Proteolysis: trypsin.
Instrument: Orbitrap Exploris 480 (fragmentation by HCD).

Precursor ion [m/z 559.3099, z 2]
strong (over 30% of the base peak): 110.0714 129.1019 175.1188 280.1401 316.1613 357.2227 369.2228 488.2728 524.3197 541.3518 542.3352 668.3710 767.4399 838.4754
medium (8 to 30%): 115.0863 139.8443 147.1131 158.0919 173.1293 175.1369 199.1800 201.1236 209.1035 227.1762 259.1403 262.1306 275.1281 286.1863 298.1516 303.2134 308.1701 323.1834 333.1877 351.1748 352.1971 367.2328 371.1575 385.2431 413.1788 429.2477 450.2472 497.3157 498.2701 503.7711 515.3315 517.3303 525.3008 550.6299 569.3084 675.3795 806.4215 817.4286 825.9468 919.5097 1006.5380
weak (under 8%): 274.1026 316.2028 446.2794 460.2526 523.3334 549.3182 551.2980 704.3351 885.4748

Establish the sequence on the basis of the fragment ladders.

The uncharged mass of the precursor at m/z 559.3099 (2+) is 1116.605 Da.

With water plus a proton (19.018) as the starting point, the y ladder from the C-terminus reads:
y1 175.1188: +156.1010 = R
y3 369.2228: +194.1040 = maybe P + P
y4 498.2701: +129.0473 = E
y5 569.3084: +71.0383 = A
y6 668.3710: +99.0626 = V
y7 767.4399: +99.0689 = V
y8 838.4754: +71.0355 = A
Remaining mass between the last y ion and MH+: 279.14 = a stretch that the mass alone does not identify

Stepping through the b ions from the N-terminus, beginning from a proton (1.007):
b ion 280.1401: +279.1328 = a stretch that the mass alone does not identify
b ion 351.1748: +71.0347 = A
b ion 450.2472: +99.0724 = V
b ion 549.3182: +99.0710 = V

Result: [279.1328 Da]AVVAE[194.1040 Da]R, incomplete where a mass is shown.

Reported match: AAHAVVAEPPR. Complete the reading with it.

The gap of 279.1328 is AAH, calculated 279.133.
The gap of 194.1040 is PP, calculated 194.106.
Whole peptide: calculated 1116.604 Da, measured 1116.605.

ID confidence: firm
Peak annotations: 110.0714: imm. H | 115.0863: a2 | 158.0919: y1-NH3 | 175.1188: y1 | 209.1035: internal AH | 262.1306: b3-H2O | 280.1401: b3 | 308.1701: internal HAV | 323.1834: a4 | 351.1748: b4 | 352.1971: y3-NH3 | 369.2228: y3 | 450.2472: b5 | 488.2728: y9²⁺ | 498.2701: y4 | 549.3182: b6 | 551.2980: y5-H2O | 569.3084: y5 | 668.3710: y6 | 767.4399: y7 | 838.4754: y8